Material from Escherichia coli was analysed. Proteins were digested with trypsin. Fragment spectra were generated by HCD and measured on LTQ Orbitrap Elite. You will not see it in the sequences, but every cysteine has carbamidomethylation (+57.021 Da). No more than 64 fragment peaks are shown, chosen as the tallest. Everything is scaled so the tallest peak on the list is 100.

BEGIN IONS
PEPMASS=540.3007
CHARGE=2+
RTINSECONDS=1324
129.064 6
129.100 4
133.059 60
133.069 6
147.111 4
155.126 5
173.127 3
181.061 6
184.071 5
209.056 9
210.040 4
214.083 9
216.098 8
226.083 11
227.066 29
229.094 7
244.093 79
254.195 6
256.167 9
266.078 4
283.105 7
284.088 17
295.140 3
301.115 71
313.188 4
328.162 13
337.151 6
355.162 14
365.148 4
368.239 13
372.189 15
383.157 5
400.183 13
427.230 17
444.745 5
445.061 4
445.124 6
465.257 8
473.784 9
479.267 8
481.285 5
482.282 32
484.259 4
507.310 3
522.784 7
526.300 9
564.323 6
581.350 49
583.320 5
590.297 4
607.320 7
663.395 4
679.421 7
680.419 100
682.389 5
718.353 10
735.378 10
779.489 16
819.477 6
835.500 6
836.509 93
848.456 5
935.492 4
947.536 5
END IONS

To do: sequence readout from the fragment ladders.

The precursor's neutral mass is 1078.587 Da, given m/z 540.3007 and charge 2+.

Reading the y ions from the C-terminus, with water plus a proton (19.018) as the start:
y1 155.126: +136.108 = K(+8.01)
y2 254.195: +99.069 = V
y3 368.239: +114.044 = N
y4 482.282: +114.043 = N
y5 581.350: +99.068 = V
y6 680.419: +99.069 = V
y7 779.489: +99.070 = V
y8 836.509: +57.020 = G
Spacing between the final y ion and MH+: 243.09 = maybe D + Q, or E + N, or G + W; order not shown

Beginning at a proton (1.007), read the b ions from the N-terminus:
b2 244.093: +243.086 = maybe D + Q, or E + N, or G + W; order not shown
b3 301.115: +57.022 = G
b4 400.183: +99.068 = V

That gives (243.086 Da)GVVVNNVK(+8); these steps do not settle the rest.

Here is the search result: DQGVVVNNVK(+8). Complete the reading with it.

243.086 Da is DQ, whose residues add up to 243.086.
Its calculated mass is 1078.586 Da, and the precursor gives 1078.587.

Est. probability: 0.99
Annotated peaks:
m/z 680.419: y6
m/z 836.509: y8
m/z 244.093: b2
m/z 301.115: b3
m/z 581.350: y5
m/z 482.282: y4
m/z 227.066: b2-NH3
m/z 427.230: int. VVNN
m/z 284.088: b3-NH3
m/z 779.489: y7
m/z 372.189: a4
m/z 328.162: int. VNN
m/z 400.183: b4
m/z 368.239: y3
m/z 226.083: b2-H2O
m/z 256.167: int. GVV
m/z 465.257: y4-NH3
m/z 216.098: a2
m/z 229.094: int. NN
m/z 283.105: b3-H2O
m/z 819.477: y8-NH3
m/z 254.195: y2
m/z 564.323: y5-NH3
m/z 383.157: b4-NH3
m/z 947.536: y9-NH3
m/z 155.126: y1
m/z 313.188: int. VVN
m/z 663.395: y6-NH3